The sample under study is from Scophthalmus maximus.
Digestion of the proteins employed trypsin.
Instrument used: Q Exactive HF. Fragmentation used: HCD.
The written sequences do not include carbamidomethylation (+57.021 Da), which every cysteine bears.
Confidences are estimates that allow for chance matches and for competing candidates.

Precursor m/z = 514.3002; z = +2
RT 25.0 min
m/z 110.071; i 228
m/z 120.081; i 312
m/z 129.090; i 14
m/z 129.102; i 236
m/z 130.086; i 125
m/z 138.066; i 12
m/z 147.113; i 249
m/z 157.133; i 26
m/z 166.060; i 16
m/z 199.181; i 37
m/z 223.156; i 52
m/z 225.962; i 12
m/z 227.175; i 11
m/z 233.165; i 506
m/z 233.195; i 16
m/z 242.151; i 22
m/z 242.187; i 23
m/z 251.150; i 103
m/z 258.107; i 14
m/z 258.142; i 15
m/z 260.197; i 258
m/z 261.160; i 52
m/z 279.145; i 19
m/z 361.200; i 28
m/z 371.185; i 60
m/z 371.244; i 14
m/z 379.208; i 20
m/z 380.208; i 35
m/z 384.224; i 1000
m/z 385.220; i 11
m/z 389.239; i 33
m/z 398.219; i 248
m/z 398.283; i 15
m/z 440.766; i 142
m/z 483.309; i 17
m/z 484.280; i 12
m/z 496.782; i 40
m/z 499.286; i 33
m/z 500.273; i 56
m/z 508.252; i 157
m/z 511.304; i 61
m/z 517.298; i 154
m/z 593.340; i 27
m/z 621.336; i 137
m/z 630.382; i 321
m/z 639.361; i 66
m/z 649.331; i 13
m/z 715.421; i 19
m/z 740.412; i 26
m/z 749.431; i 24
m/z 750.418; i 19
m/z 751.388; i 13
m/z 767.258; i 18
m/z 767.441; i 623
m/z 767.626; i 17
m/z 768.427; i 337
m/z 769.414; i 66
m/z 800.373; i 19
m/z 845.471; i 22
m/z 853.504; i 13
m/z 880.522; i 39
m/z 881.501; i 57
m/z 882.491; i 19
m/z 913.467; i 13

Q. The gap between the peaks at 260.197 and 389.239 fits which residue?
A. The step is 129.042; glutamate (E) has residue mass 129.043 and matches it.

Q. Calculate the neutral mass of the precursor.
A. With 1.00728 as the proton mass, (m/z − 1.00728) × 2 = 1026.586 Da.

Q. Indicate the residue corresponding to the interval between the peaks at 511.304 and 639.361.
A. Gap of 128.057 observed, consistent with residue mass 128.059 for glutamine (Q).

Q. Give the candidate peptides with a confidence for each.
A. FIHIQELK
Probability correct: 99%

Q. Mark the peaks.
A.
immonium H	110.071
immonium F	120.081
y1-18	129.102
y1-17	130.086
y1	147.113
int(IH-28)	223.156
a2	233.165
int(IQ)	242.151
y2-18	242.187
int(IH)	251.150
int(QE)	258.107
y2	260.197
b2	261.160
int(HIQ)	379.208
b3-18	380.208
y6^2	384.224
y3	389.239
b3	398.219
y7^2	440.766
a4	483.309
int(IQEL)	484.280
y4-18	499.286
y4-17	500.273
int(HIQE)	508.252
b4	511.304
y4	517.298
y5	630.382
b5	639.361
y6-18	749.431
y6-17	750.418
y6	767.441
y7	880.522